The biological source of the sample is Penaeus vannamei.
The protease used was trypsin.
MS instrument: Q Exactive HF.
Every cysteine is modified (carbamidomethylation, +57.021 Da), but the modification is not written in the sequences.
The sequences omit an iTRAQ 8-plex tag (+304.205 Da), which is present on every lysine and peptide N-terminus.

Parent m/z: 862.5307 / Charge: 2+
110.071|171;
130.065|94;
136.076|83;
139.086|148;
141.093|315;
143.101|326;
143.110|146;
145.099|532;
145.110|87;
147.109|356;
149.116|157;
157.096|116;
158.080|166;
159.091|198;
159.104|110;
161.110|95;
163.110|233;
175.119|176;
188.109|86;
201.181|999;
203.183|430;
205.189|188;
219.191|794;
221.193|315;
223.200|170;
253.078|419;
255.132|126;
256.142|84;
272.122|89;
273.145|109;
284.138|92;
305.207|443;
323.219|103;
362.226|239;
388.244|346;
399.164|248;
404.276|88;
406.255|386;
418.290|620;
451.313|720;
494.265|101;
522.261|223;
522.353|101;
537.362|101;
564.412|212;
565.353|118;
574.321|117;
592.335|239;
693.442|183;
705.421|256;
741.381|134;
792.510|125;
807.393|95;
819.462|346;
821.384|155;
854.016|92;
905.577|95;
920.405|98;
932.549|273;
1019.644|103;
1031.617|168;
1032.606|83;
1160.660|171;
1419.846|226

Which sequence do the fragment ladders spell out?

Since the precursor at m/z 862.5307 has charge 2+, its neutral mass is 1723.047 Da.

We read the y series from the C-terminus, starting from water plus a proton (19.018):
y1 451.313: +432.295 = K(+304.21)
y3 693.442: +242.129 = a gap consistent with E + L/I
y4 792.510: +99.068 = V
y6 1019.644: +227.134 = a gap consistent with A + R, or L/I + N, or Q + V
What is left from the last y ion to MH+: 704.41 = an open gap

Reading from the N-terminal end, the b series starts at a proton (1.007):
b1 406.255: +405.248 = T with the terminal +304.21
b2 592.335: +186.080 = W
b3 705.421: +113.086 = L/I
b4 819.462: +114.041 = N
b5 932.549: +113.087 = L/I
b6 1031.617: +99.068 = V
b7 1160.660: +129.043 = E
From: last b ion; to: whole peptide (MH+ - H2O); difference: 545.38 = a gap consistent with K(+304.21) + L/I

Given the precursor mass, the b ion at 1160.660 and the y ion at 451.313 break bonds that are 113.09 apart: L/I

Result: TWLNLVELK, 1723.049 Da (calculated). The steps do not tell L from I, so the letters chosen there are not shown by the ladders.

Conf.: 99%
Assigned peaks: Imm-W (159.091), y4-NH3^2+ (388.244), b1 (406.255), y1 (451.313), b2-H2O (574.321), b2 (592.335), y3 (693.442), b3 (705.421), y4 (792.510), b4 (819.462), prec-NH3^2+ (854.016), b5 (932.549), y6 (1019.644), b6 (1031.617), b7 (1160.660)